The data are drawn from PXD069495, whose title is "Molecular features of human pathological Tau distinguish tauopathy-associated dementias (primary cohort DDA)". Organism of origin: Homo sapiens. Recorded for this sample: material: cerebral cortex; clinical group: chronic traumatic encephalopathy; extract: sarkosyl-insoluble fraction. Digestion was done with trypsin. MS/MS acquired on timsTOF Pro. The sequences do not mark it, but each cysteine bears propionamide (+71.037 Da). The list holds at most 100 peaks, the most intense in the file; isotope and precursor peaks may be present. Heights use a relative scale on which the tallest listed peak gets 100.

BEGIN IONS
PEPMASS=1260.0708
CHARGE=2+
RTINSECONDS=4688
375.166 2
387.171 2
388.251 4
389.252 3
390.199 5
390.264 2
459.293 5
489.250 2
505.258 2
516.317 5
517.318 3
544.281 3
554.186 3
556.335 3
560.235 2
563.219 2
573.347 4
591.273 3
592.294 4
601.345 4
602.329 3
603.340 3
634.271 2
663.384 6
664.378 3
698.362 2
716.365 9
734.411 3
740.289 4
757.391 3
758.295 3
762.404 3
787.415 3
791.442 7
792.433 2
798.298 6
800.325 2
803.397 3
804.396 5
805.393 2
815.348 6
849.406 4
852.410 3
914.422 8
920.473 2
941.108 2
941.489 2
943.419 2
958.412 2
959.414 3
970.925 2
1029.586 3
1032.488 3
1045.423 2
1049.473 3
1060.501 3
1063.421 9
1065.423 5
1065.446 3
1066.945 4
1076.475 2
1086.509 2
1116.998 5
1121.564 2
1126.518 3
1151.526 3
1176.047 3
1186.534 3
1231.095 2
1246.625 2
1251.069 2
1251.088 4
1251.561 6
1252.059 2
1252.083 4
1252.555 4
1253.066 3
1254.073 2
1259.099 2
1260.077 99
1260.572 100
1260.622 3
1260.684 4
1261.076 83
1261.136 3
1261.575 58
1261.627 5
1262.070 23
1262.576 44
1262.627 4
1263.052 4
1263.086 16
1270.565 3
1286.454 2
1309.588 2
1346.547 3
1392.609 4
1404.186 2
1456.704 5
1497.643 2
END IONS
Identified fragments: prec++ iso1 = 1260.572, prec++ = 1260.077, prec++ iso2 = 1261.076, prec++ iso3 = 1261.575, b6 = 716.365, b8-H2O = 914.422, y8 = 791.442, y6 = 663.384, prec-NH3++ = 1251.561, y4 = 459.293, y5 = 516.317, y3 = 388.251, prec-NH3++ iso2 = 1252.555, a5 = 573.347, b5 = 601.345, y5 iso1 = 517.318, b7 = 803.397, y7 = 734.411, prec-NH3++ iso3 = 1253.066, prec-H2O++ = 1251.069, prec-NH3++ iso1 = 1252.059, b3 = 375.166, y9 = 920.473, b6-H2O = 698.362
Plausible peptides:
- LCSLLDSEDYNTCEGAFGALQK: 0.99
Modified residues: only the fixed ones; Molecular formula: C107H167N27O39S2; Error: -3.4 ppm; Share of listed intensity explained: 58%; Bond coverage: 11 of 21; From protein: Transportin-1 (TNPO1, Q92973); Protein's organism: Homo sapiens